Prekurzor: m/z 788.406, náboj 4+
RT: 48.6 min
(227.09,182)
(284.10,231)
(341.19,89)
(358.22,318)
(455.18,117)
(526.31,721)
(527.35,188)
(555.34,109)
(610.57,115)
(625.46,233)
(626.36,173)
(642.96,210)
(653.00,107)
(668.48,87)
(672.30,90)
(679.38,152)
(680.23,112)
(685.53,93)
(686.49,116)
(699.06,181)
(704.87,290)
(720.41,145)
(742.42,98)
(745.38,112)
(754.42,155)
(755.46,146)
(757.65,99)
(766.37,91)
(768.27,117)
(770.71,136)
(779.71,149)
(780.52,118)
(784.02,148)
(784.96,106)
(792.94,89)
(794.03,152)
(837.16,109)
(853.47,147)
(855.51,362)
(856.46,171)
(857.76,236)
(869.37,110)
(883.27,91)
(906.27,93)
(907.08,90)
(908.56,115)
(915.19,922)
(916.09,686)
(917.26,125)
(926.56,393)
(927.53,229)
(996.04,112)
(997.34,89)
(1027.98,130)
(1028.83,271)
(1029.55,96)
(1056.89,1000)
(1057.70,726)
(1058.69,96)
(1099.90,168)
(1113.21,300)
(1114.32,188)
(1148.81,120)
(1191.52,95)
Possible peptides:
1) KLVLTLGYSHPVEM(+15.99)EDPEGIATEVPAPNK	0.98
PTMs: oxidation on M14; Elemental formula: C140H224N34O46S; Calculated monoisotopic mass: 3149.5955 Da; Share of listed intensity explained: 46%; Cleavages seen: 12 of 28; Precursor neutral mass: 3149.595 Da
What each peak is:
(227.09,182) unassigned
(284.10,231) unassigned
(341.19,89) b3 or y3-17
(358.22,318) y3
(455.18,117) unassigned
(526.31,721) y5
(527.35,188) y5 M+1
(555.34,109) b5
(610.57,115) unassigned
(625.46,233) y6
(626.36,173) unassigned
(642.96,210) unassigned
(653.00,107) unassigned
(668.48,87) b6
(672.30,90) unassigned
(679.38,152) unassigned
(680.23,112) unassigned
(685.53,93) unassigned
(686.49,116) unassigned
(699.06,181) unassigned
(704.87,290) unassigned
(720.41,145) unassigned
(742.42,98) unassigned
(745.38,112) unassigned
(754.42,155) y7
(755.46,146) unassigned
(757.65,99) unassigned
(766.37,91) unassigned
(768.27,117) unassigned
(770.71,136) unassigned
(779.71,149) unassigned
(780.52,118) unassigned
(784.02,148) unassigned
(784.96,106) unassigned
(792.94,89) b14(2+)
(794.03,152) unassigned
(837.16,109) unassigned
(853.47,147) unassigned
(855.51,362) y8
(856.46,171) y8 M+1
(857.76,236) b15(2+) or y16(2+)
(869.37,110) unassigned
(883.27,91) unassigned
(906.27,93) unassigned
(907.08,90) unassigned
(908.56,115) y9-18
(915.19,922) b16(2+)
(916.09,686) unassigned
(917.26,125) unassigned
(926.56,393) y9
(927.53,229) y9 M+1
(996.04,112) unassigned
(997.34,89) unassigned
(1027.98,130) b18(2+)
(1028.83,271) unassigned
(1029.55,96) unassigned
(1056.89,1000) b19(2+)
(1057.70,726) unassigned
(1058.69,96) unassigned
(1099.90,168) unassigned
(1113.21,300) b20(2+)
(1114.32,188) unassigned
(1148.81,120) b21(2+)
(1191.52,95) unassigned

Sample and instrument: Sample conditions: organism: Ruminiclostridium cellulolyticum + Desulfovibrio vulgaris + Methanospirillum hungatei + Methanosaeta concilii; strain: H10 + Hildenborough + JF-1 + GP6; material: cells (quad-culture cell pellet); medium: modified VM medium with 10 g/L cellulose. The protease used was trypsin. The spectra come from LTQ Orbitrap Elite, and fragmentation was by HCD. Fragments were measured at unit resolution, so match them within 0.5 m/z.